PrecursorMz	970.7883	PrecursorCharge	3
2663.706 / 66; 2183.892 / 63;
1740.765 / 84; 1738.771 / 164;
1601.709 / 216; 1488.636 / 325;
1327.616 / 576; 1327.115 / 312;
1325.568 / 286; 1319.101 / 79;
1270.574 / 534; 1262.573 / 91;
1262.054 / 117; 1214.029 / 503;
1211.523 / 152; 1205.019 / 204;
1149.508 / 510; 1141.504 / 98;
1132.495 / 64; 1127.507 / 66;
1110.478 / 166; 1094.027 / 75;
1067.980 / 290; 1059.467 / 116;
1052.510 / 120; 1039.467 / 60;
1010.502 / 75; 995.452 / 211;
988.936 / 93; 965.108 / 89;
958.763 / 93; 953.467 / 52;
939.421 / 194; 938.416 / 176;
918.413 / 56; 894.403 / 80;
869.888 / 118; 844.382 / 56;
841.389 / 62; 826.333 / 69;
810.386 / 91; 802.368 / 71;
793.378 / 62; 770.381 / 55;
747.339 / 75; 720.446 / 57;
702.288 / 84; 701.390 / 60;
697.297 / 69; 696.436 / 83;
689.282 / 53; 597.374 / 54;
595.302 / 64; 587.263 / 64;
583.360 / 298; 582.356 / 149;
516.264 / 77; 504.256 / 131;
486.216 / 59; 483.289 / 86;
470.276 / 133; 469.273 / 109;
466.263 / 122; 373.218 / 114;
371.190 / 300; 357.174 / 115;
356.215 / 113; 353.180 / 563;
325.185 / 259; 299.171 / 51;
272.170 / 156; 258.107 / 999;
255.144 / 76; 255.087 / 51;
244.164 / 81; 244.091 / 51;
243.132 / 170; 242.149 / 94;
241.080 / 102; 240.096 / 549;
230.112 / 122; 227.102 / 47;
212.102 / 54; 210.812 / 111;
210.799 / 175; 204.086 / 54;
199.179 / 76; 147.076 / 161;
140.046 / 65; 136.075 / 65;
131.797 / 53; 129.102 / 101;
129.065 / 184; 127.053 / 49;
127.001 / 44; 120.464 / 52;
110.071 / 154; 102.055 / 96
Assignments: b2 at 258.11, y22^2+ iso1 at 1327.62, b3-H2O at 353.18, b2-H2O at 240.10, y21^2+ at 1270.57, y19^2+ at 1149.51, y20^2+ at 1214.03, y12 at 1488.64, y22^2+ at 1327.12, b3 at 371.19, y18^2+ at 1067.98, y11 at 1325.57, y13 at 1601.71, y8 at 995.45, y20-H2O^2+ at 1205.02, y15^2+ at 938.42, internal LE at 243.13, y9 at 1110.48, y14 at 1738.77, y2 at 272.17, imm H at 110.07, y10 at 1211.52, y4 at 504.26, a2 at 230.11, b4-H2O at 466.26, y14^2+ at 869.89, y21-NH3^2+ at 1262.05, y18-NH3^2+ at 1059.47, y3 at 373.22, internal ILE at 356.22, b2-NH3 at 241.08, a1 at 102.06, internal QI at 242.15, y16^2+ at 988.94, precursor-NH3^3+ at 965.11, y7 at 894.40, y2-NH3 at 255.14, y6 at 747.34, imm Y at 136.08, b5-H2O at 595.30, b14-H2O^2+ at 841.39, b13^2+ at 793.38, y17^2+ at 1039.47, internal NE at 244.09
Candidate sequences:
1) EQILEYGTTHHIYNTDTFNEMTPR - 99%
Chemical formula: C127H188N34O43S
Monoisotopic mass: 2909.3290 Da
Error: +4.8 ppm
Matched intensity: 66%
Backbone bonds with an ion: 20 of 23
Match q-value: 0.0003
Precursor neutral mass: 2909.343 Da
Order taken from the database: E1-Q2, N19-E20, P23-R24

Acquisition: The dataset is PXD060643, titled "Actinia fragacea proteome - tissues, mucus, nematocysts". Species: Actinia fragacea. The sample: extract: SDT buffer protein extract, trypsin digest. For digestion, trypsin was used. Mass spectrometer: Q Exactive HF.